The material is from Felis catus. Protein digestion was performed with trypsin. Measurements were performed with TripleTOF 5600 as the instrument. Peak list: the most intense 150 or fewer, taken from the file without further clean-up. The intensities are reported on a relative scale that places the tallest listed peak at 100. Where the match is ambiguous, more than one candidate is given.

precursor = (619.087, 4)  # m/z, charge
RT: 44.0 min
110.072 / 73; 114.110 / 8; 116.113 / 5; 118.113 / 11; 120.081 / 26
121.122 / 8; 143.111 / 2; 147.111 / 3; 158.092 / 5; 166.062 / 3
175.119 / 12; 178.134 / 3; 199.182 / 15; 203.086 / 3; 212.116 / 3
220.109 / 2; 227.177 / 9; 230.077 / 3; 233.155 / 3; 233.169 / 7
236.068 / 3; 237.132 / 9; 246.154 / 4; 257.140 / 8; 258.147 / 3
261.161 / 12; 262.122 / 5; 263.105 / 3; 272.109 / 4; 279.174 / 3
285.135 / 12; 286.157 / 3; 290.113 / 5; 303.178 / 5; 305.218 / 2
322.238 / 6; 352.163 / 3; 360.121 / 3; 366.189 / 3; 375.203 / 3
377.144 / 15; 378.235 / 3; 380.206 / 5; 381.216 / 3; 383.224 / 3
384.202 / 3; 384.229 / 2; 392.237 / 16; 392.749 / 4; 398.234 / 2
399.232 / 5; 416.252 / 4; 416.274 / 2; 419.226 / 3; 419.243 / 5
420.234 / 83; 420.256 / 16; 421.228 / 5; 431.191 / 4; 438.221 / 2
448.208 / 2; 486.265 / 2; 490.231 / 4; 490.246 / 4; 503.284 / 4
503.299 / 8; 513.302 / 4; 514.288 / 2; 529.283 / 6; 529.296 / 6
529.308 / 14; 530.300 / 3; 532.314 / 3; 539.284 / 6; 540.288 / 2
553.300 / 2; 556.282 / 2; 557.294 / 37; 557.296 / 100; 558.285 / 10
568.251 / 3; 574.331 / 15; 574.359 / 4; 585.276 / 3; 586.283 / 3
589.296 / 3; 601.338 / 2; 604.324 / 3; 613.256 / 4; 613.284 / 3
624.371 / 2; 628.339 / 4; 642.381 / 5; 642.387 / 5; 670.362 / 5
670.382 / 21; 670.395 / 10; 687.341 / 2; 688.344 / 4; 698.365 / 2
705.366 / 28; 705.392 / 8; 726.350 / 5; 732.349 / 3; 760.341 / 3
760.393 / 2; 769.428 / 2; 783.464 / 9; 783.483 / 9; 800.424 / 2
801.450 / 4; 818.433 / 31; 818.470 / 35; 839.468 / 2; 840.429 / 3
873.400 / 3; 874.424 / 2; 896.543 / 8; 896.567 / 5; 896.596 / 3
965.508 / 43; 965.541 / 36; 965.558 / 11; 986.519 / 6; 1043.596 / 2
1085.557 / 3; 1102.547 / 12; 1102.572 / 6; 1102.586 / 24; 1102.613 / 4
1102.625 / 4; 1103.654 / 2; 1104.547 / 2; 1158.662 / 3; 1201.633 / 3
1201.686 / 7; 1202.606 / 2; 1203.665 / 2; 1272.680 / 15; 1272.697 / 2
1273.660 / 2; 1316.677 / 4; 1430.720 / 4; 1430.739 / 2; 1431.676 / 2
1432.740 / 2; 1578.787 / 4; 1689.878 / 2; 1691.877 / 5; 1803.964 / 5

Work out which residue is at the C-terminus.
Arginine, i.e. R.

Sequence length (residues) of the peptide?
The peptide has 19 residues.

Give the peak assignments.
y_1 175.119
y_2 246.154
y_3 303.178
y_5 503.299
y_6 574.331
y_7 705.366
y_8 818.470
y_9 965.508
y_10 1102.586
y_11 1201.633
y_11 2+ 601.338
y_12 1316.677
y_13 1430.720
y_16 1803.964
b_1 420.234
b_2 557.296
b_3 670.382
b_4 783.464
b_4 2+ 392.237
b_5 896.543
b_8 1272.680
y_1-NH3 158.092
y_4-NH3 399.232
y_5-NH3 486.265
y_7-NH3 688.344
y_10-NH3 1085.557
b_2-H2O 539.284
b_4-H2O 2+ 383.224
b_6-H2O 2+ 513.302
b_8-NH3 2+ 628.339
a_2 529.308
a_3 642.387
int IL-CO 199.182
int MA 203.086
int IL 227.177
int ND 230.077
int HF-CO 257.140
int SLG 258.147
int LF 261.161
int HF 285.135
int DVH 352.163
int LFN 375.203
int FND 377.144
int VHF 384.202
int LFND 490.231
Imm-H 110.072
tag reporter 114.110
tag reporter 116.113
tag reporter 118.113
tag reporter 121.122
b_2-H2O isotope 540.288

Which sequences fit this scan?
[iTRAQ8plex]-DHILLFNDVHFLMASLGAR
Confidence: 99%

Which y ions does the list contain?
y1, y2, y3, y5, y6, y7, y8, y9, y10, y11, y12, y13 and y16.

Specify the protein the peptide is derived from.
Tetratricopeptide repeat protein 38 (TTC38, A0ABI8A2Z4), residues 300 to 318.